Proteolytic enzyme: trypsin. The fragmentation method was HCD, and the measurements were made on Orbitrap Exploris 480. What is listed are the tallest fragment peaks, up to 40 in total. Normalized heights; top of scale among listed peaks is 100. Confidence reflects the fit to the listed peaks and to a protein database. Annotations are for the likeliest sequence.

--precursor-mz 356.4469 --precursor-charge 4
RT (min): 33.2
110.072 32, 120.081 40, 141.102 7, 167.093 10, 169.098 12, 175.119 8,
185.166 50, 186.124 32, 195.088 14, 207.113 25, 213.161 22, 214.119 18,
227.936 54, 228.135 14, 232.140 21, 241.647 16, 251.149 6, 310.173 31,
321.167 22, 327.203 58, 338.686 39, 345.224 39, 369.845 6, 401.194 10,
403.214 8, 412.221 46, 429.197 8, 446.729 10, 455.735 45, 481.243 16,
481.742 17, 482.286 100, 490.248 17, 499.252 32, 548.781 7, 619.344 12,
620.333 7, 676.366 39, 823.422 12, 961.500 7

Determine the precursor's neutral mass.
1421.758 Da, from (m/z − 1.00728) × 4.

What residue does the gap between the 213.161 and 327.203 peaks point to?
The residue mass of asparagine (N) is 114.043, which matches the gap of 114.042.

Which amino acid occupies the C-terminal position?
Arginine [R].

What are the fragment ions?
175.119 [y1] | 232.140 [y2] | 345.224 [y3] | 482.286 [y4] | 241.647 [y4²⁺] | 619.344 [y5] | 310.173 [y5²⁺] | 676.366 [y6] | 338.686 [y6²⁺] | 412.221 [y7²⁺] | 455.735 [y8²⁺] | 499.252 [y9²⁺] | 548.781 [y10²⁺] | 213.161 [b2] | 327.203 [b3] | 446.729 [y8-H2O²⁺] | 490.248 [y9-H2O²⁺] | 185.166 [a2] | 167.093 [int. GH-CO] | 186.124 [int. NV-CO] | 195.088 [int. GH] | 214.119 [int. NV] | 228.135 [int. IN] | 251.149 [int. HL] | 110.072 [imm. H] | 120.081 [imm. F]

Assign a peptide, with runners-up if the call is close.
VINVSSFGHHLGR [99%]

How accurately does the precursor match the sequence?
The theoretical value, m/z 356.4455, yields a relative error of +4.0 ppm.

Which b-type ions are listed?
b2 and b3.